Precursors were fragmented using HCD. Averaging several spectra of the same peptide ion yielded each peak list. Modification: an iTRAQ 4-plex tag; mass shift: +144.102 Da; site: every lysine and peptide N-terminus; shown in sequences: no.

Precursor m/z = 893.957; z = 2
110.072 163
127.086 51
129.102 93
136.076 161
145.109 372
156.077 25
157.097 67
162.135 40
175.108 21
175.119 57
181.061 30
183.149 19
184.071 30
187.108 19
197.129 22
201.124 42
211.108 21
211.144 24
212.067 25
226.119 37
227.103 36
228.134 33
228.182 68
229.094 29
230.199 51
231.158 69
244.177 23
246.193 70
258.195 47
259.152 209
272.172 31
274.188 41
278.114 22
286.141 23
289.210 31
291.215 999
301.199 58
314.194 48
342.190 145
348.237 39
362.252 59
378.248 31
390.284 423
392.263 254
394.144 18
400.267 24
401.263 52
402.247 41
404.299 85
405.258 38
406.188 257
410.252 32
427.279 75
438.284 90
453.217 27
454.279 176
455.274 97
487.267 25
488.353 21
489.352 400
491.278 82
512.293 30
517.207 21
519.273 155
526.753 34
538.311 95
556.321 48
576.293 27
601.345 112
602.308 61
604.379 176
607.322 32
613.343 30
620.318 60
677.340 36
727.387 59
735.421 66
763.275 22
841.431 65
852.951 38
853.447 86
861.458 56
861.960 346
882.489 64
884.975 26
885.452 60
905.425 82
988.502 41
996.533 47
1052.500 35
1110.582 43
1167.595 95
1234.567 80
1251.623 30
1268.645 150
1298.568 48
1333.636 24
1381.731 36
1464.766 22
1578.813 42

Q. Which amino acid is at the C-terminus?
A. K = lysine.

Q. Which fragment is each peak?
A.
145.109 → whole tag
229.094 → int NN
231.158 → a1
259.152 → b1
274.188 → y1-NH3
291.215 → y1
342.190 → b2-CH4SO
390.284 → y2
394.144 → int FMD
406.188 → b2
455.274 → b3-CH4SO
489.352 → y3
491.278 → a3
519.273 → b3
556.321 → b4-CH4SO
602.308 → b4-H2O
604.379 → y4
613.343 → b5-CH4SO
620.318 → b4
677.340 → b5
727.387 → b6-CH4SO
735.421 → y5
841.431 → b7-CH4SO
861.960 → precursor-CH4SO²⁺
882.489 → y6
885.452 → precursor-NH3²⁺
905.425 → b7
988.502 → b8-CH4SO
996.533 → y7
1052.500 → b8
1110.582 → y8
1167.595 → y9
1234.567 → b10-CH4SO
1251.623 → y10-NH3
1268.645 → y10
1298.568 → b10
1333.636 → b11-CH4SO
1381.731 → y11
1464.766 → y12-CH4SO

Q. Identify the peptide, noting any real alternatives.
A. NM[Oxidation]ITGNNFMDVVK (99%)

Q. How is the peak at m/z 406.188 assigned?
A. The signal at m/z 406.188 corresponds to b2, namely the first 2 residues (NM), charge 1+.

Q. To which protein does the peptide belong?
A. Merozoite surface protein 9 (MSP9, Q8I5D2), residues 299 to 311.